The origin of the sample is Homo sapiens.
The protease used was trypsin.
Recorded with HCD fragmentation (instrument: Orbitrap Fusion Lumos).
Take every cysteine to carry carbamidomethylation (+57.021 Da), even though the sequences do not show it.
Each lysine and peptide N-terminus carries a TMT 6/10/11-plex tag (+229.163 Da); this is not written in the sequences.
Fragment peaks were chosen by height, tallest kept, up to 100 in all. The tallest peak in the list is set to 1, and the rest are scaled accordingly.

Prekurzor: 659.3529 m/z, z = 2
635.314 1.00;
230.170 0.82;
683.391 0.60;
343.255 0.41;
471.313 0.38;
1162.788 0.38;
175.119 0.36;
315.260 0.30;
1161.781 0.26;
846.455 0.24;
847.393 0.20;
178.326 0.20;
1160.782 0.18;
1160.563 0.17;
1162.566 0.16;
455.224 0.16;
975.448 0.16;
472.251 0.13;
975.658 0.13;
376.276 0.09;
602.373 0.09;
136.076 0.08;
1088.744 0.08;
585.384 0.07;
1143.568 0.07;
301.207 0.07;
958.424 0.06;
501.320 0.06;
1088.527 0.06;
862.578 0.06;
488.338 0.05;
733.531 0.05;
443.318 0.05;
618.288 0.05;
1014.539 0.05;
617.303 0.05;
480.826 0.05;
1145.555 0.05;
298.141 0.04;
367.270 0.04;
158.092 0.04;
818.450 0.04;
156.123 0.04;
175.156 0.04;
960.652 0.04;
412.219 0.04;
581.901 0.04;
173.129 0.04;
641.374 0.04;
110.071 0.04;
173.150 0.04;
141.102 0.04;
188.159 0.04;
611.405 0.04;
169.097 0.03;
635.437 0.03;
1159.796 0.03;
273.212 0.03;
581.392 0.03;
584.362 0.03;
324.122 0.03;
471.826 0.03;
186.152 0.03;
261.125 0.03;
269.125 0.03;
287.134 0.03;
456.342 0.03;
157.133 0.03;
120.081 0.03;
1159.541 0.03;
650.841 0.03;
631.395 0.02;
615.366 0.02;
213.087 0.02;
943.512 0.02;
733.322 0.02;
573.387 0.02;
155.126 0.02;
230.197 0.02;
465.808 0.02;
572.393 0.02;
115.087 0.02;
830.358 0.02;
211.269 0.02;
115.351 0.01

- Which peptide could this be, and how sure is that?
  1. IQPDYPAER 99%

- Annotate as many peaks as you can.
  136.076,imm(Y)
141.102,PA-28 internal
158.092,y1-17
169.097,PA internal
175.119,y1
213.087,PD internal
230.170,intact tag
261.125,YP internal
287.134,y2-17
298.141,PAE internal
315.260,a1
343.255,b1
443.318,a2
455.224,y4-17
471.313,b2
472.251,y4
617.303,y5-18
618.288,y5-17
635.314,y5
650.841,precursor-17(2+)
683.391,b4
846.455,b5
847.393,y7
943.512,b6
958.424,y8-17
975.448,y8
1014.539,b7

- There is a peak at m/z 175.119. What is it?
  Ion y1 is the peak at m/z 175.119: the last residue (R), charge 1+.

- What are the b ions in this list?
  b1, b2, b4, b5, b6 and b7.

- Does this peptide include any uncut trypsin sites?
  Zero missed sites.

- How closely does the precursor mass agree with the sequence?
  Referenced to the computed m/z of 659.3537, the error is -1.1 ppm.